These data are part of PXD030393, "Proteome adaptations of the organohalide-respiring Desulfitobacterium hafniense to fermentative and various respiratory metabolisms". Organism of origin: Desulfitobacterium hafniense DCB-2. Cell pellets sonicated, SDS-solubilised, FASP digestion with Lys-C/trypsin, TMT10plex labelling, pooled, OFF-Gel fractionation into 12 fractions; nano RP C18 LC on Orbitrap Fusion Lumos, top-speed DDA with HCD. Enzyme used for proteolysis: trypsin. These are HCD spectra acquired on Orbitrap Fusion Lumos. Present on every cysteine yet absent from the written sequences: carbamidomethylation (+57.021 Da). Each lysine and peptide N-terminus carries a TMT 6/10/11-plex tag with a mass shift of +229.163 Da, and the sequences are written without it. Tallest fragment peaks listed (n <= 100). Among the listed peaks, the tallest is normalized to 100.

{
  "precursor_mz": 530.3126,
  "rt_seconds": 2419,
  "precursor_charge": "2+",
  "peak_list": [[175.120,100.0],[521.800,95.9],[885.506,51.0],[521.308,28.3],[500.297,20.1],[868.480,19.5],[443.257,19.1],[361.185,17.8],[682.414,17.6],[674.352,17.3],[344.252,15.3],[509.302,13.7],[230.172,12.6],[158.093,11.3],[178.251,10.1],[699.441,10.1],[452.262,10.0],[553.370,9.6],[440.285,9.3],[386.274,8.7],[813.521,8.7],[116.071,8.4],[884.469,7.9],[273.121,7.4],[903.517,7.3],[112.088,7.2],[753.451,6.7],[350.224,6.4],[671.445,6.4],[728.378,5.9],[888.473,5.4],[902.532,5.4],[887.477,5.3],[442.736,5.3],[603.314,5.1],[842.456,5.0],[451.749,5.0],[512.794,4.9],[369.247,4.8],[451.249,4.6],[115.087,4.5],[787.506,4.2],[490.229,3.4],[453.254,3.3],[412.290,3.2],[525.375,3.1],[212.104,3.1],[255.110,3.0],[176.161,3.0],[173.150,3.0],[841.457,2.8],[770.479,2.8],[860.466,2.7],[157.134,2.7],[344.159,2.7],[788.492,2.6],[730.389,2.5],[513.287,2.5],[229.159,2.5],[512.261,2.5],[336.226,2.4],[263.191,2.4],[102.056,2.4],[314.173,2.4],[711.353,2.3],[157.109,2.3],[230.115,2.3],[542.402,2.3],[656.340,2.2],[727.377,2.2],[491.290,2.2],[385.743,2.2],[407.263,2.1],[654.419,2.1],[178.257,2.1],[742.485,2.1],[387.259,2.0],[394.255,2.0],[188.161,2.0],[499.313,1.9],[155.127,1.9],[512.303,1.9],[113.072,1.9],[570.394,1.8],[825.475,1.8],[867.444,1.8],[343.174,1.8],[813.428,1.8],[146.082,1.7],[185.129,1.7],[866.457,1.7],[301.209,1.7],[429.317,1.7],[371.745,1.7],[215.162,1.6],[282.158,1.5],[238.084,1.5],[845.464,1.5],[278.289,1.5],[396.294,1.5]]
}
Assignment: RAIEADR
Estimated probability: 99%
Mods: only the fixed ones | Molecular formula: C41[13C]4H79N14[15N]O14 | Calculated monoisotopic mass: 1058.6035 Da | Precursor error: +6.7 ppm | Share of listed intensity explained: 66% | Backbone bonds with an ion: 6 of 6 | From protein: Replication-associated recombination protein A (Dhaf_3583, B8FQR3) | Species: Desulfitobacterium hafniense
Peak labels: {"175.12": "y1", "361.19": "y3", "490.23": "y4", "603.31": "y5", "674.35": "y6", "386.27": "b1", "570.39": "b3", "699.44": "b4", "350.22": "b4(2+)", "770.48": "b5", "385.74": "b5(2+)", "885.51": "b6", "443.26": "b6(2+)", "157.11": "y1-18", "158.09": "y1-17", "273.12": "y2-17", "343.17": "y3-18", "344.16": "y3-17", "656.34": "y6-18", "440.29": "b2-17", "553.37": "b3-17", "682.41": "b4-17", "753.45": "b5-17", "868.48": "b6-17", "429.32": "a2", "542.40": "a3", "671.45": "a4", "742.49": "a5", "521.31": "prec-18(2+)", "521.80": "prec-17(2+)", "157.13": "internal AI-28", "185.13": "internal AI", "314.17": "internal AIE", "102.06": "imm E", "112.09": "imm R-17", "230.17": "intact tag"}